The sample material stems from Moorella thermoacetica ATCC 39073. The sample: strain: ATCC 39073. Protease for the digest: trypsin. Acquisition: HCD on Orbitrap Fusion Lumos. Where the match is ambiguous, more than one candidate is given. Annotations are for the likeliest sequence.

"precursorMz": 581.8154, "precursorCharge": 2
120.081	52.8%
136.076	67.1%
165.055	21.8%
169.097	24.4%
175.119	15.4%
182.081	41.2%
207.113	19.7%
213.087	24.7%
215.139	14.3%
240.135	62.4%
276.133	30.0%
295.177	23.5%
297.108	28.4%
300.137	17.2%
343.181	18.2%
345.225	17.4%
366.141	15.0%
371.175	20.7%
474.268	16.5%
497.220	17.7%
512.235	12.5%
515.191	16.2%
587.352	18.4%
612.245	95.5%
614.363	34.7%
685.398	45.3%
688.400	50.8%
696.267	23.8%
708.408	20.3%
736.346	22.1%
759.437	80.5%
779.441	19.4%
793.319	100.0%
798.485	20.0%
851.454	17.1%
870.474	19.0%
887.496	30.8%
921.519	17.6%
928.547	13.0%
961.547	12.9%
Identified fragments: 175.119 = y1 +R, 345.225 = y3 +GI, 474.268 = y4 +E, 587.352 = y5 +L, 688.400 = y6 +T, 759.437 = y7 +A, 887.496 = y8 +Q, 276.133 = b3 +GAF, 870.474 = y8-NH3, 120.081 = imm F
Rank 1: GAFQATLEGIR
Est. probability: 99%
Molecular formula: C51H83N15O16
Theoretical neutral mass: 1161.6142 Da
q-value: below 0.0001
Probably co-isolated: APAMPPGGGMDY/2 at m/z 582.25, with 169.097 = b2, 182.081 = y1, 240.135 = b3, 297.108 = y2, 371.175 = b4, 696.267 = y7, 736.346 = b9, 793.319 = y8